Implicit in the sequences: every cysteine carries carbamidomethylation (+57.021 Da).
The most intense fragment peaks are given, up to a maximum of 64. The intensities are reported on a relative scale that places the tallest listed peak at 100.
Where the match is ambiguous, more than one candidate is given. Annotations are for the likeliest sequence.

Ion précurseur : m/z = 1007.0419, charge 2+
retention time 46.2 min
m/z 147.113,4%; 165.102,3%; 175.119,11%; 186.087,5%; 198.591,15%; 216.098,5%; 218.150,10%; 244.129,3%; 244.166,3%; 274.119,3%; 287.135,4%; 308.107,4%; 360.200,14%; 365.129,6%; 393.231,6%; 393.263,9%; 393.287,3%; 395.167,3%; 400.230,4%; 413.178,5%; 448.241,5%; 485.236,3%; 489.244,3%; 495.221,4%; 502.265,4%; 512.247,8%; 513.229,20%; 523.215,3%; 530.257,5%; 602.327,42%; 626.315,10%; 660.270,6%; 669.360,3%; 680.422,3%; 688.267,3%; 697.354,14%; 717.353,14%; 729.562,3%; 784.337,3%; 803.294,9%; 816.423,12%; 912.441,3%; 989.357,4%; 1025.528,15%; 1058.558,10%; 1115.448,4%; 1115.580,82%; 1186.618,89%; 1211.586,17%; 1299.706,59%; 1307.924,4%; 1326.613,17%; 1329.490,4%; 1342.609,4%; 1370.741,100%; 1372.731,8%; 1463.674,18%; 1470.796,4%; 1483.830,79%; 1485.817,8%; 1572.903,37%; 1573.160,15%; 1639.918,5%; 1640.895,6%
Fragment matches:
y1+ +R	175.119
y3+ +GQ	360.200
y4+ +E	489.244
y5+ +L	602.327
y6+ +D	717.353
y7+ +V	816.423
y9+ +NK	1058.558
y10+ +G	1115.580
y11+ +A	1186.618
y12+ +L	1299.706
y13+ +A	1370.741
y14+ +I	1483.830
y16+ +GV	1639.918
b2+ +AN	186.087
b3+ +T	287.135
b6+ +SGV	530.257
b5-H2O+	413.178
b6-H2O+	512.247
b6-NH3+	513.229
b7-NH3+	626.315
b8-NH3+	697.354
a6+	502.265
internal NT	216.098
internal SGV	244.129
Candidates:
  ANTSGVIALAGNKVDLEGQR 99%
Chemical formula: C84H145N27O30; Monoisotopic mass: 2012.0651 Da; Precursor mass error: +2.1 ppm; Intensity explained: 68%; Bonds covered: 15 of 19; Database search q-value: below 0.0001; Measured neutral mass: 2012.069 Da; Stretches of unproven order: A1-N2, G5-V6, N12-K13, G18-Q19

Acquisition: The biological source of the sample is Schistosoma mansoni. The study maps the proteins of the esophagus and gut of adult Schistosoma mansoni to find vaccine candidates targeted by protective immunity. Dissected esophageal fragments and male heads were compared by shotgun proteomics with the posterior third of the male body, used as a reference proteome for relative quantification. Sample conditions: material: esophageal fragment; time: adult, 45 days after mouse infection. Proteolytic enzyme: trypsin.